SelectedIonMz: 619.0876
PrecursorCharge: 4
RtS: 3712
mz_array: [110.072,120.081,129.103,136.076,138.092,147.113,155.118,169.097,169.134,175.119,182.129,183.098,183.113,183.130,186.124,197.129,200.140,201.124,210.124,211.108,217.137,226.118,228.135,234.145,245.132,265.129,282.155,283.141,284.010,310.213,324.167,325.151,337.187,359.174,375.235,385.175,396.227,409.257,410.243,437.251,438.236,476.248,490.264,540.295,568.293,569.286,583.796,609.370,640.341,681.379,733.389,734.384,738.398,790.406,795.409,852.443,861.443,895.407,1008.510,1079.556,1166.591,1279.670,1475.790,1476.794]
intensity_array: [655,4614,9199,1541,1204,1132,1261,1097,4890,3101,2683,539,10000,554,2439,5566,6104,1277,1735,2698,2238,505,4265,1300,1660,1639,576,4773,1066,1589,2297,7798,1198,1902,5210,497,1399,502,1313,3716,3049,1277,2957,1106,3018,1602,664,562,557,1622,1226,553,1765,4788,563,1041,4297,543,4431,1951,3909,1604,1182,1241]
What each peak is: 120.081 imm. F, 169.134 internal PV-CO, 175.119 y1, 183.113 internal IS-H2O, 186.124 internal GK, 197.129 internal PV, 200.140 a2, 201.124 internal IS, 210.124 b2-H2O, 211.108 b2-NH3, 228.135 b2, 245.132 y6+++, 310.213 internal PVI, 324.167 b3-H2O, 325.151 b3-NH3, 359.174 internal NLM, 375.235 y3, 437.251 b4-H2O, 438.236 b4-NH3, 490.264 y4, 568.293 b5-H2O, 569.286 b5-NH3, 583.796 y11++, 640.341 y12++, 681.379 b6-H2O, 733.389 y6, 738.398 y14++, 790.406 y7, 795.409 b7-H2O, 852.443 b8-H2O, 861.443 y8, 1008.510 y9, 1079.556 y10, 1166.591 y11, 1279.670 y12, 1475.790 y14, 1476.794 y14 isotope
Proposed peptide: QVNLMLNGKPVISAFAGDKDVTR, probability 0.99
Mass error: +2.2 ppm
Measured neutral mass: 2472.321 Da

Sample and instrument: Organism of origin: Homo sapiens. Frag. method: HCD.